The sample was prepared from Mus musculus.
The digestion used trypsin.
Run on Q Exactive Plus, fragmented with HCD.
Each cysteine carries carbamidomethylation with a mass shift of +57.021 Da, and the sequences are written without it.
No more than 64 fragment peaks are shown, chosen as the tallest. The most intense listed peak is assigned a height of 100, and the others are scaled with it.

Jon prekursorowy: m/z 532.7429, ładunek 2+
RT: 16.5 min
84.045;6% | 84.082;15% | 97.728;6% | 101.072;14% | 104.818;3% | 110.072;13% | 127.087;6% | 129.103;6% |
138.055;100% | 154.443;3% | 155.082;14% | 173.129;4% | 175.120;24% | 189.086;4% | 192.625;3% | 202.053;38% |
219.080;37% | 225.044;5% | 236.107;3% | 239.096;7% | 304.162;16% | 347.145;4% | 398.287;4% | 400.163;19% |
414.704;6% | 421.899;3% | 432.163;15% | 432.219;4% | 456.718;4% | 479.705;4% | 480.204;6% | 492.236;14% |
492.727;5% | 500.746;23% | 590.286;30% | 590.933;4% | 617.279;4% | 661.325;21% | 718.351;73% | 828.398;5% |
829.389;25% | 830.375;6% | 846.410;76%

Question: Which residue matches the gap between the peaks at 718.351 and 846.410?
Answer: Taking the difference yields 128.059, in agreement with glutamine (Q), residue mass 128.059.

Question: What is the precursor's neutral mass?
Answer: 1063.471 Da, calculated as (m/z − 1.00728) × 2.

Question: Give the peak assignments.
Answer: y1 +R at 175.120; y2 +E at 304.162; y3 +Q at 432.219; y5 +GT at 590.286; y6 +A at 661.325; y7 +G at 718.351; y8 +Q at 846.410; b2 +AM(+15.99) at 219.080; y8-H2O at 828.398; y8-NH3 at 829.389; y8-H2O 2+ at 414.704; b2-CH4SO at 155.082; precursor-CH4SO 2+ at 500.746; imm E-H2O at 84.045; imm Q at 101.072

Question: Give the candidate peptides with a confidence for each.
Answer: {"AM(+15.99)QGAGTQER": "very high"}

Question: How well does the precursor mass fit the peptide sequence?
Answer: That is an error of -0.4 ppm, since the calculated m/z is 532.7431.

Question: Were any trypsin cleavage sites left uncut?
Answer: No missed sites.

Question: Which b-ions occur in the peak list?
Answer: b2.

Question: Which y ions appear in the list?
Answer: y1, y2, y3, y5, y6, y7 and y8.